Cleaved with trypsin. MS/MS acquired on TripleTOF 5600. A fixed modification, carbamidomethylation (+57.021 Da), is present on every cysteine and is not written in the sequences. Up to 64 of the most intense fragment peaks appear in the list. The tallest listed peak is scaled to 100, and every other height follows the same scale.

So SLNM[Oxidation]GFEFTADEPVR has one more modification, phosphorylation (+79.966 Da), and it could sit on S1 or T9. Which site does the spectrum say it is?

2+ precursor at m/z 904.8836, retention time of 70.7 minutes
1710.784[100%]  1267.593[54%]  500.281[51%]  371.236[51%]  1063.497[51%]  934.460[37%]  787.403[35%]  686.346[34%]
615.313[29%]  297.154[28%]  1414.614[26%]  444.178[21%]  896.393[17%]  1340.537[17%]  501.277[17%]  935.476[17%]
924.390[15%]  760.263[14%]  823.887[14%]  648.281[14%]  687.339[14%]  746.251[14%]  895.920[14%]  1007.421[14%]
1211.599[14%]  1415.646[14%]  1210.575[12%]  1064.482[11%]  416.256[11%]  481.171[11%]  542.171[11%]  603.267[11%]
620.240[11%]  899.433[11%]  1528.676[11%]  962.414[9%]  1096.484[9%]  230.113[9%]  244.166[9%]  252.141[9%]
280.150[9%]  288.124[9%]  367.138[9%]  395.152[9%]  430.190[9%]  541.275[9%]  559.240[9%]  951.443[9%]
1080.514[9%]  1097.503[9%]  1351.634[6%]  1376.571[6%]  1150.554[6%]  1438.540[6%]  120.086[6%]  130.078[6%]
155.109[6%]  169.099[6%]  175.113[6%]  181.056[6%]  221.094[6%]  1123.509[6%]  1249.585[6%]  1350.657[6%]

The modification is on S1: S[Phospho]LNM[Oxidation]GFEFTADEPVR. y8+ at 934.460, y9+ at 1063.497 and y11+ at 1267.593 can be explained by S1 but not by T9.

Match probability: 99%
Fragment matches:
297.154 b3-H3PO4+
367.138 a3+
371.236 y3+
481.171 internal M[Oxidation]GFE
500.281 y4+
542.171 b4+
615.313 y5+
648.281 b6-H3PO4+
686.346 y6+
746.251 b6+
787.403 y7+
924.390 b8-H3PO4+
934.460 y8+
1063.497 y9+
1096.484 b10-H3PO4+
1210.575 y10+
1249.585 y11-H2O+
1267.593 y11+
1340.537 b12-H3PO4+
1414.614 y12+
1438.540 b12+
1528.676 y13+